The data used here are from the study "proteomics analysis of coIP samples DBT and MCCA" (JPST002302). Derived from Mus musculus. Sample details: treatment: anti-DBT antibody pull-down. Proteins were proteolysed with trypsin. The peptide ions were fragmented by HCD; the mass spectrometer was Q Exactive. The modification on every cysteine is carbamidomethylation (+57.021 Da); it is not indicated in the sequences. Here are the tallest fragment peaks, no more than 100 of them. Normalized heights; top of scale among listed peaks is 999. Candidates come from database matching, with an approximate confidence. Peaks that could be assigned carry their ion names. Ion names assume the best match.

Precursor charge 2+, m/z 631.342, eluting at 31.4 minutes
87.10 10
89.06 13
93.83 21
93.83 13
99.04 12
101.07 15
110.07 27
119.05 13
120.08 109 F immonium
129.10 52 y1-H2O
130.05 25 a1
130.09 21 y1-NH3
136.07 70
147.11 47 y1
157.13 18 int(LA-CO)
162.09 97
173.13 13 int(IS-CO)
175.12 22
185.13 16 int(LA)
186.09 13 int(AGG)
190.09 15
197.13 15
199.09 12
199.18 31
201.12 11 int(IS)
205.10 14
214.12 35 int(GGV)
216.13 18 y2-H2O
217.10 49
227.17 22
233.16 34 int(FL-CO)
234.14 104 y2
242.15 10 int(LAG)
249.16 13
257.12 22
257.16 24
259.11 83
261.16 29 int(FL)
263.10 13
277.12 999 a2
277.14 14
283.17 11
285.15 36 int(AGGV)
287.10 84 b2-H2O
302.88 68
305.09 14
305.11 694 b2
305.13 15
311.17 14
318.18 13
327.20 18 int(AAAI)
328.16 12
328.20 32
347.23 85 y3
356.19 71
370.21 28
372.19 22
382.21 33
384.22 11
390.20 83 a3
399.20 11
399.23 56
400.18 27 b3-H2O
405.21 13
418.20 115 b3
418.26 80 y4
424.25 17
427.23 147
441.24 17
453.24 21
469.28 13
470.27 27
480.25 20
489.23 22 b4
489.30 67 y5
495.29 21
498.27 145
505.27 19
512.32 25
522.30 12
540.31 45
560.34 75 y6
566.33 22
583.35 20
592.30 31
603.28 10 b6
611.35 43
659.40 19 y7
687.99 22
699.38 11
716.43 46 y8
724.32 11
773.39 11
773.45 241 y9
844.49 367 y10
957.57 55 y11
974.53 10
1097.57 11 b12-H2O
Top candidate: [Acetyl]-DFLAGGVAAAISK - favoured